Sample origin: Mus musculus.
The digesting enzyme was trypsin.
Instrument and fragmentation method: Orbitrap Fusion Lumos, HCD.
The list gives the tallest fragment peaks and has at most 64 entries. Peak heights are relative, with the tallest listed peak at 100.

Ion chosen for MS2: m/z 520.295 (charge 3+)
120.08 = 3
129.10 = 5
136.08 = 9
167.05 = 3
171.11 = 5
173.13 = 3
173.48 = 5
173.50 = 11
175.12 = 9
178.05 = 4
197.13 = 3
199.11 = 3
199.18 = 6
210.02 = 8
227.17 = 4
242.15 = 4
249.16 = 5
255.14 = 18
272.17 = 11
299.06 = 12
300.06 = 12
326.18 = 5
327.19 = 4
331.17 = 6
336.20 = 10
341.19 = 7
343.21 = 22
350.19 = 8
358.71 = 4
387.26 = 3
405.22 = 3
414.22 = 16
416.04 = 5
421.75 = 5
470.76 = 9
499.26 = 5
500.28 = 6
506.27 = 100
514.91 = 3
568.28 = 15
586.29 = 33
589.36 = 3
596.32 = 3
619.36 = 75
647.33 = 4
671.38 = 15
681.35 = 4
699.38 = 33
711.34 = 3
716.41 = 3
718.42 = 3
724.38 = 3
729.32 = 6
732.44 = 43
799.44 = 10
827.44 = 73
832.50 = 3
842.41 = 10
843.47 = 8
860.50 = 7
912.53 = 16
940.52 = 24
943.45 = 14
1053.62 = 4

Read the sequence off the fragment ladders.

Precursor neutral mass is 1557.863 Da (m/z 520.295, charge state 3+).

Beginning at water plus a proton (19.018), read the y ions from the C-terminus:
y1 175.12: +156.10 = R
y2 272.17: +97.05 = P
y3 343.21: +71.04 = A
y4 506.27: +163.06 = Y
y5 619.36: +113.09 = L/I
y6 732.44: +113.08 = L/I
y7 860.50: +128.06 = Q
Final y -> MH+: 698.37 = unidentified residues

b series, N-terminal end first, starting from the mass of a proton (1.007):
b? 331.17: +330.16 = unidentified residues
b? 499.26: +168.09 = a gap consistent with A + P
b? 586.29: +87.03 = S
b? 699.38: +113.09 = L/I
b? 827.44: +128.06 = Q
b? 940.52: +113.08 = L/I

That gives <gap 330.16><gap 168.09>SLQLLYAPR; these steps do not settle the rest. Leu and Ile weigh the same, so both are written L.

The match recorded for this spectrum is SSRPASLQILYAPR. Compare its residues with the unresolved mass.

- SSR: calculated 330.165, observed 330.16
- PA: calculated 168.090, observed 168.09
Calculated mass 1557.863 Da; observed 1557.863 Da.

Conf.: near certain, 99%
Peak labels: 136.08 imm. Y, 175.12 y1, 199.18 internal-IL-CO, 227.17 internal-IL, 242.15 internal-LQ, 255.14 y2-NH3, 272.17 y2, 326.18 y3-NH3, 331.17 b3, 341.19 b7-H2O++, 343.21 y3, 350.19 b7++, 405.22 b8-H2O++, 414.22 b8++, 470.76 b9++, 499.26 b5, 506.27 y4, 568.28 b6-H2O, 586.29 b6, 619.36 y5, 671.38 a7, 699.38 b7, 732.44 y6, 799.44 a8, 827.44 b8, 843.47 y7-NH3, 860.50 y7, 912.53 a9, 940.52 b9